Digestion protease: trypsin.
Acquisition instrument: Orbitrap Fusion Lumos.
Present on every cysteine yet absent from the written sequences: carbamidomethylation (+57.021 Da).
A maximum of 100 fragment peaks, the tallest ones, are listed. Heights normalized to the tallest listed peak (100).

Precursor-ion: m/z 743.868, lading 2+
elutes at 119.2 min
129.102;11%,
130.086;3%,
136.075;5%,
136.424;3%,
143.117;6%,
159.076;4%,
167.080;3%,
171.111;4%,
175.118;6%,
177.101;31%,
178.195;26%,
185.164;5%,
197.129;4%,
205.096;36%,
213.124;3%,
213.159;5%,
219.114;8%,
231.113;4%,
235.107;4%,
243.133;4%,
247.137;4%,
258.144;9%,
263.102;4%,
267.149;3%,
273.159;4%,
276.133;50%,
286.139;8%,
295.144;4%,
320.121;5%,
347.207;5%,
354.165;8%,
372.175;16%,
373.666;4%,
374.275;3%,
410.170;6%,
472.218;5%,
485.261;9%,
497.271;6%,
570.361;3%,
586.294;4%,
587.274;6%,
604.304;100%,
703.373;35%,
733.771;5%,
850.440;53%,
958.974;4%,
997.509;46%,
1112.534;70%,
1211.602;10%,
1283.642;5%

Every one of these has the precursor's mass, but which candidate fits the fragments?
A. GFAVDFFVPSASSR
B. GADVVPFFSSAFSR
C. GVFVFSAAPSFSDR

It is A, GFAVDFFVPSASSR. The b and y ion matches total 9 for A, 1 for B and 1 for C.

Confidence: 0.99
Peak assignments: int AV-CO (143.117), int SA (159.076), int AV (171.111), y1 (175.118), a2 (177.101), int VP (197.129), b2 (205.096), int FA (219.114), int DF-CO (235.107), int DF (263.102), int FF-CO (267.149), b3 (276.133), int AVD (286.139), int FF (295.144), int DFF (410.170), b5-H2O (472.218), y6-H2O (586.294), y6-NH3 (587.274), y6 (604.304), y7 (703.373), y8 (850.440), y9 (997.509), y10 (1112.534), y11 (1211.602)